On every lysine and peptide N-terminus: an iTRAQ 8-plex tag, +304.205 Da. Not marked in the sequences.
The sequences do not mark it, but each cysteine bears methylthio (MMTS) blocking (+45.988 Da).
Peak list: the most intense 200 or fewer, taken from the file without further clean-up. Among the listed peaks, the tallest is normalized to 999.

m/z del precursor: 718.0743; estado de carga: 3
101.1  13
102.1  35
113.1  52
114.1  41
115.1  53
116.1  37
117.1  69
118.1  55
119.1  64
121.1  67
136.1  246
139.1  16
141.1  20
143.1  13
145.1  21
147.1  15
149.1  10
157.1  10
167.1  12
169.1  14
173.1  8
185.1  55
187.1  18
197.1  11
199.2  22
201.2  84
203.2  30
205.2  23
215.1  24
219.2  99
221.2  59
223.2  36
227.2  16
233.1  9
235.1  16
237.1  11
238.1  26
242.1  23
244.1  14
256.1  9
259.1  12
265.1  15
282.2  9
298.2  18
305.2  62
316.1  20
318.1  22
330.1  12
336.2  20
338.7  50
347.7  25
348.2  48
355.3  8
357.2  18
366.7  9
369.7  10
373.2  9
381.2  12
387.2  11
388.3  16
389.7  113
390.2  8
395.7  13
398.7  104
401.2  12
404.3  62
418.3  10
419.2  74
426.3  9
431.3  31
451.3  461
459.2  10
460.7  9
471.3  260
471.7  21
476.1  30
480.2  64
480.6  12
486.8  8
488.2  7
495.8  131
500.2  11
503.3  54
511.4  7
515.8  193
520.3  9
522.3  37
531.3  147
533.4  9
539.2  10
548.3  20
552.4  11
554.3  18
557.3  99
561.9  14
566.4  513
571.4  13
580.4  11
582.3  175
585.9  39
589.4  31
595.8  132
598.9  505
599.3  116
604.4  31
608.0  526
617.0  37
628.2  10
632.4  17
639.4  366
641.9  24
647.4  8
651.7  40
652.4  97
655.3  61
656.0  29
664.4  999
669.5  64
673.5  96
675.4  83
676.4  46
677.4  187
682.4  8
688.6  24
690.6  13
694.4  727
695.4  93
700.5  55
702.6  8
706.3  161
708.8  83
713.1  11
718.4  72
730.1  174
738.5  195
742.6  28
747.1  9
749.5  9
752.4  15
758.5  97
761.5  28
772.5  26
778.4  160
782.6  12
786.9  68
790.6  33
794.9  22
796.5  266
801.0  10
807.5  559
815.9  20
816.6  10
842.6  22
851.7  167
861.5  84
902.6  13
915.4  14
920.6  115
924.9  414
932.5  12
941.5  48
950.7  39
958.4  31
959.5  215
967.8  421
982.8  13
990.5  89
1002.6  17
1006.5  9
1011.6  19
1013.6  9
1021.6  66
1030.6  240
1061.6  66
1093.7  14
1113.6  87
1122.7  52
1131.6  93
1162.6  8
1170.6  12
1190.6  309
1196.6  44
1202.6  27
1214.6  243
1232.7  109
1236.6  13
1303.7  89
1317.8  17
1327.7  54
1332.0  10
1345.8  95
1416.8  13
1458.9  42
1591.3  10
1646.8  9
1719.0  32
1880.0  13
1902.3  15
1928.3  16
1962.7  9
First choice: NYITYATTLLQDK
How sure: 99%
Modifications: only the fixed ones | Molecular formula: C84[13C]14H158N22[15N]2O29 | Calculated monoisotopic mass: 2151.2037 Da | Explained intensity: 50% | Bonds covered: 11 of 12 | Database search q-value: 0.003 | Source protein: DNA/RNA-binding protein Alba-like domain-containing protein (VitviT2T_028471, A0ABY9DU44) | Position in protein: 31-43 | Measured neutral mass: 2151.201 Da | Stretches of unproven order: I3-T4
Fragment matches: 136.1: Imm-Y; 347.7: y3^2; 398.7: b4^2; 404.3: y4^2; 419.2: b1; 451.3: y1; 515.8: b6^2; 548.3: y2-18; 557.3: b7-18^2; 566.4: y2; 582.3: b2; 608.0: b8-18^2; 617.0: b8^2; 664.4: b9-18^2; 673.5: b9^2; 677.4: b3-18 or y3-17; 694.4: y3; 730.1: b10^2; 778.4: b4-18; 796.5: b4; 807.5: y4; 842.6: b12-18^2; 851.7: b12^2; 920.6: y5; 941.5: b5-18; 959.5: b5; 1021.6: y6; 1030.6: b6; 1113.6: b7-18; 1122.7: y7; 1131.6: b7; 1214.6: b8-18; 1232.7: b8; 1327.7: b9-18; 1345.8: b9; 1458.9: b10

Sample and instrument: Taxonomy: Vitis vinifera. The sample: strain: 41B embryogenic cell line; material: nuclei of embryogenic suspension cells; medium: half-strength MS medium with glycerol, maltose and naphthoxyacetic acid; extract: NaCl fraction (nucleosolic proteins); itraq mix: wild type (4 channels) and VvMSA-RNAi (4 channels). Protease: trypsin. The instrument in this experiment was LTQ Orbitrap Velos. Fragments were measured at unit resolution, so match them within 0.5 m/z.